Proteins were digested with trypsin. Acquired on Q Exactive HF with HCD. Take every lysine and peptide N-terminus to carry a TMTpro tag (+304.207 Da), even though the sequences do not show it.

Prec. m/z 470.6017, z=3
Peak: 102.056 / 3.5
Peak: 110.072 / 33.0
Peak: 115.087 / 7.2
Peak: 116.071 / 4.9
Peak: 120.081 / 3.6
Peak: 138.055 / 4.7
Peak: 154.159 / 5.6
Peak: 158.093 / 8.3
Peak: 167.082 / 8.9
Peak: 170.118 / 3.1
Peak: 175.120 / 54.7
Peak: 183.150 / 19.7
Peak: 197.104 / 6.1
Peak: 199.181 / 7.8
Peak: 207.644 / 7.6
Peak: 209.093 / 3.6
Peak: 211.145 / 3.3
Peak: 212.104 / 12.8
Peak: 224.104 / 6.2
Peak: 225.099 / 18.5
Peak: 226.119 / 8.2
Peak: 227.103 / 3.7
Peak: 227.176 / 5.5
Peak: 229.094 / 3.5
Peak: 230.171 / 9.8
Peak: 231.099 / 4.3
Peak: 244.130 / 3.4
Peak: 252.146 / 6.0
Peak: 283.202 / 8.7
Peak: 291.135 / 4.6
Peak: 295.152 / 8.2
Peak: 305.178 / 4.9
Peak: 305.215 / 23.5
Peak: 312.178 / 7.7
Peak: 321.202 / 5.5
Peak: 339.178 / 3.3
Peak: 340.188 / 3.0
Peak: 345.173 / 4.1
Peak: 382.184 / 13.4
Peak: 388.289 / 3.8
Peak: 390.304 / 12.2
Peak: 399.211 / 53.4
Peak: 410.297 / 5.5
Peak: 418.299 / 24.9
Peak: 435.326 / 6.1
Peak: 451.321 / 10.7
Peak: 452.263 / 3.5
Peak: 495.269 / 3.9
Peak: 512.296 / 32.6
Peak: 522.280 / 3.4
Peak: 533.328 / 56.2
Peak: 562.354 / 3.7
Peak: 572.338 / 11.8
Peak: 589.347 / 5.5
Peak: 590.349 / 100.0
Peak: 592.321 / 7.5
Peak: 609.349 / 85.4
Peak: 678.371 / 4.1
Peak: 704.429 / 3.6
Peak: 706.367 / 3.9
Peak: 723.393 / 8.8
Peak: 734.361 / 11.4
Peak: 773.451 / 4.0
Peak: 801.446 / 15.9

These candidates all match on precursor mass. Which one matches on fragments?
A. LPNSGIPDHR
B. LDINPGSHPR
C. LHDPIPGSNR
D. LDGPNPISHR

LDGPNPISHR, option D. b and y ions matched: 4 for A, 3 for B, 2 for C and 11 for D.

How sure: very high, 99%
Assignments: 590.35 (b3), 609.35 (y5), 533.33 (b2), 175.12 (y1), 399.21 (y3), 110.07 (imm(H)), 512.30 (y4), 418.30 (b1), 305.22 (intact tag), 183.15 (internal-PI-CO), 225.10 (internal-SH), 801.45 (b5), 382.18 (y3-NH3), 212.10 (internal-PN), 390.30 (a1), 572.34 (b3-H2O), 723.39 (y6), 158.09 (y1-NH3), 295.15 (y2-NH3), 312.18 (y2), 592.32 (y5-NH3), 197.10 (internal-SH-CO), 305.18 (y5++), 773.45 (a5), 706.37 (y6-NH3), 495.27 (y4-NH3), 562.35 (a3), 211.15 (internal-PI)